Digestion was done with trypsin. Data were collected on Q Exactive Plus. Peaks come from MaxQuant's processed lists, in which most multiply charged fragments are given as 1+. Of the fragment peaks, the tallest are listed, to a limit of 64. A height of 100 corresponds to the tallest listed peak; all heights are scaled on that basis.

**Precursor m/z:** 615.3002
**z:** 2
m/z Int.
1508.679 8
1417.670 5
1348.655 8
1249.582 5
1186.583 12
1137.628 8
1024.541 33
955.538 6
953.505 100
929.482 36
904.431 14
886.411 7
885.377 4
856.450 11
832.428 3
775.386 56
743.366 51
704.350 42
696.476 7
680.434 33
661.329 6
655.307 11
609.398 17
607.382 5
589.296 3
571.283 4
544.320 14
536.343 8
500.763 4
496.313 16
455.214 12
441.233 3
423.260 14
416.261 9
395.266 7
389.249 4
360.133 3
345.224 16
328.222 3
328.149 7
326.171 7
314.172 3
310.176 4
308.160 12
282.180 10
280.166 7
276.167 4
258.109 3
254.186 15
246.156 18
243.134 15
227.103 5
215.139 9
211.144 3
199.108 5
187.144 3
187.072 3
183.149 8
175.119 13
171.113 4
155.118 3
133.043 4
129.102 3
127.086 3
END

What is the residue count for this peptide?
Its length is 11 residues.

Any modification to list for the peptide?
Yes. Modification entry: cyclisation to pyroglutamate on the N-terminus and carbamidomethylation on C6.

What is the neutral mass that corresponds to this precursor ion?
Applying (m/z − 1.00728) × 2 yields 1228.586 Da.

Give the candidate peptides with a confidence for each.
(pyro)-QTLEAC(cam)QAVAR
Reliability: 0.99

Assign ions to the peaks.
775.386 y(7) | 704.350 y(6) | 246.156 y(2) | 345.224 y(3) | 904.431 y(8) | 544.320 y(5) | 175.119 y(1) | 308.160 b(3)-H2O | 455.214 b(4) | 416.261 y(4) | 326.171 b(3) | 886.411 y(8)-H2O | 133.043 imm. C(cam) | 885.377 b(8) | 314.172 int(LEA) | 360.133 int(AC(cam)Q)

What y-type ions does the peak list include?
y1, y2, y3, y4, y5, y6, y7 and y8.

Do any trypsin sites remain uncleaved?
No site was missed.

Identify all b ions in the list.
b3, b4 and b8.